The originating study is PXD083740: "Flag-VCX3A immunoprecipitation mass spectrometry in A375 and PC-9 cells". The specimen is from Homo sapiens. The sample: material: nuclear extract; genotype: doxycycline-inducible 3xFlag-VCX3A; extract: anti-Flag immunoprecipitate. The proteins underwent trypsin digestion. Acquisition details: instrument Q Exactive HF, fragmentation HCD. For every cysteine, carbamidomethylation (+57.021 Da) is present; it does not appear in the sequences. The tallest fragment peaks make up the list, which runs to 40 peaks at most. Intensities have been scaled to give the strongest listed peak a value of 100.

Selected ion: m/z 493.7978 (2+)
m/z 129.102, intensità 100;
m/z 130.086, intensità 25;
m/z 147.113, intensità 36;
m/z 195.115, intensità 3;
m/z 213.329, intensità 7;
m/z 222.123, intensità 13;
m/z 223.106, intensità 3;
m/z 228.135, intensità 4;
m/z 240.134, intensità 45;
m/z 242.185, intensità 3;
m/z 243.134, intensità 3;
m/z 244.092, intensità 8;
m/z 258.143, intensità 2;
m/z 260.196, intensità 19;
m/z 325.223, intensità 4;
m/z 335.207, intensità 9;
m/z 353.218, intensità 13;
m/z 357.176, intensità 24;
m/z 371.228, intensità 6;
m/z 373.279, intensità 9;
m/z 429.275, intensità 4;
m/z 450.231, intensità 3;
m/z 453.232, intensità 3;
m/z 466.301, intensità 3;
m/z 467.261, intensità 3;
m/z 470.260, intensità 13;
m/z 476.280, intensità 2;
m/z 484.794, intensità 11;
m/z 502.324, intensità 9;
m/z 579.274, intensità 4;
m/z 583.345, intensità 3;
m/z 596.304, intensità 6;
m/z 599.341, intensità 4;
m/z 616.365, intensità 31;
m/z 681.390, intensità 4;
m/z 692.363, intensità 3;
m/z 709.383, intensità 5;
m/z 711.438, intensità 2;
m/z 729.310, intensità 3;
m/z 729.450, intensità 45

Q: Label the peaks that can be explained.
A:
147.113 y1 +K
260.196 y2 +L
373.279 y3 +L
502.324 y4 +E
616.365 y5 +N
729.450 y6 +I
429.275 y7++ +K
258.143 b2 +EK
371.228 b3 +I
129.102 y1-H2O
130.086 y1-NH3
242.185 y2-H2O
599.341 y5-NH3
711.438 y6-H2O
240.134 b2-H2O
353.218 b3-H2O
467.261 b4-H2O
596.304 b5-H2O
709.383 b6-H2O
484.794 precursor-H2O++
228.135 int. IN
243.134 int. EL
244.092 int. NE
357.176 int. INE
470.260 int. INEL

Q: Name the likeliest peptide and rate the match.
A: EKINELLK
Estimated probability: 0.90

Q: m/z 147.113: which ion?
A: The peak at m/z 147.113 comes from y1, that is, the last residue (K), charge 1+.